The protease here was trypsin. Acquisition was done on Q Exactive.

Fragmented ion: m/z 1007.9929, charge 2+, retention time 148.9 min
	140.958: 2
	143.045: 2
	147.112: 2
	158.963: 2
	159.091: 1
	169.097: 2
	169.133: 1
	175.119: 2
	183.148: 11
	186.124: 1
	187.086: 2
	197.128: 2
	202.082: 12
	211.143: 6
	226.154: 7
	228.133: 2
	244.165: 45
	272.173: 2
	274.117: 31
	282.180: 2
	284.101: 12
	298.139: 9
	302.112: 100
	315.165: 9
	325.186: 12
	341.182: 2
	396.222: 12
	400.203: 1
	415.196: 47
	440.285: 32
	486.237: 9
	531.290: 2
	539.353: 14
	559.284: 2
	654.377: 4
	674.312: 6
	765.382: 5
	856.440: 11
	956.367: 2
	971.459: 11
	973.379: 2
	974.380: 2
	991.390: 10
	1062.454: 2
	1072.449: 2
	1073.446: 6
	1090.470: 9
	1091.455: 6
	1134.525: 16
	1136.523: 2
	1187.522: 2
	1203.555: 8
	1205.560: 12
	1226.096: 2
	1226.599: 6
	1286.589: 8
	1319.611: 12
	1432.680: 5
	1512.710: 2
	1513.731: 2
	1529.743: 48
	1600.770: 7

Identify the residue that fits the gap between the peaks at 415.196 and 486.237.
A residue mass of 71.037, that of alanine (A), matches the observed gap of 71.041.

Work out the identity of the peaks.
147.11 is y1 +K, 244.17 is y2 +P, 440.29 is y4 +PV, 539.35 is y5 +V, 654.38 is y6 +D, 856.44 is y8 +SD, 971.46 is y9 +D, 1134.53 is y10 +Y, 1205.56 is y11 +A, 1319.61 is y12 +N, 1432.68 is y13 +L, 1529.74 is y14 +P, 765.38 is y14^2, 1600.77 is y15 +A, 302.11 is b2 +DW, 415.20 is b3 +L, 486.24 is b4 +A, 226.15 is y2-H2O, 1512.71 is y14-NH3, 284.10 is b2-H2O, 274.12 is a2, 169.10 is internal AP, 169.13 is internal VP-CO, 183.15 is internal PL-CO, 197.13 is internal VP, 211.14 is internal PL, 228.13 is internal LN, 282.18 is internal LAP, 325.19 is internal PLN, 396.22 is internal APLN, 559.28 is internal PLNAY, 674.31 is internal PLNAYD, 159.09 is imm(W)

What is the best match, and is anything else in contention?
DWLAPLNAYDSDDVPVPK - 0.99

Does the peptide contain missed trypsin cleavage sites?
No missed sites.

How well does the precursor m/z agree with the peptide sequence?
Calc. m/z 1007.9915, error +1.4 ppm.

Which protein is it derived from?
pH-response regulator protein palF/RIM8 (RIM8, P53179), residues 490 to 507.

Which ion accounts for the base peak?
m/z 302.112 corresponds to b2, i.e. the first 2 residues (DW), charge 1+.